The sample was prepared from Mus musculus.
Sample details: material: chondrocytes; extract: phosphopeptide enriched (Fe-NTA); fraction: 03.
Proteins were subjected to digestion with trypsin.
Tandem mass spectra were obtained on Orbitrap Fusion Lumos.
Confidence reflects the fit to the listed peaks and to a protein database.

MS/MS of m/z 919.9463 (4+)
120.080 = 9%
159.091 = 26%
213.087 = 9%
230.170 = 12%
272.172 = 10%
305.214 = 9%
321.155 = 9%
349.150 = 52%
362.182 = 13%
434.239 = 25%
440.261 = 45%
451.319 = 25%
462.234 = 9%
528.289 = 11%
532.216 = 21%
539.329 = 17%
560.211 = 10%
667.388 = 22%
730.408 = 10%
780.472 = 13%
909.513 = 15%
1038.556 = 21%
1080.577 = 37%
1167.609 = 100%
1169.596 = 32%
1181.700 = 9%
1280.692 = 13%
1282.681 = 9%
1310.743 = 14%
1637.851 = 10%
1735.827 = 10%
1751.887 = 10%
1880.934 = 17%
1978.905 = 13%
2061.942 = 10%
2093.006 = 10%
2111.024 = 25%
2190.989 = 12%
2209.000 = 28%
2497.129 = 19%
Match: (tmtpro)-VSK(tmtpro)EEET(ph)DENETEWLMEEIQVPAPR - 98%
Elemental formula: C143[13C]14H249N34[15N]4O58PS | Error: +1.3 ppm | Explained intensity: 49% | Bond coverage: 14 of 24 | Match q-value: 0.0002 | Protein match: Cation-independent mannose-6-phosphate receptor (Igf2r, Q07113) | Residues: 2346-2370 | Taxon: Mus musculus | Precursor neutral mass: 3675.756 Da | Residues the ladder does not order: V1-E5, T7-E9, N10-E11, T12-E13, P22-A23, P24-R25
Assigned peaks: 272.172 y2+, 440.261 y4+, 539.329 y5+, 667.388 y6+, 780.472 y7+, 909.513 y8+, 1038.556 y9+, 1169.596 y10+, 1282.681 y11+, 1181.700 b5+, 1310.743 b6+, 1735.827 b9+, 1978.905 b11+, 2209.000 b13+, 1637.851 b9-H3PO4+, 1751.887 b10-H3PO4+, 1880.934 b11-H3PO4+, 2061.942 b12-H2O+, 2111.024 b13-H3PO4+, 2190.989 b13-H2O+, 159.091 imm(W), 305.214 cleaved tag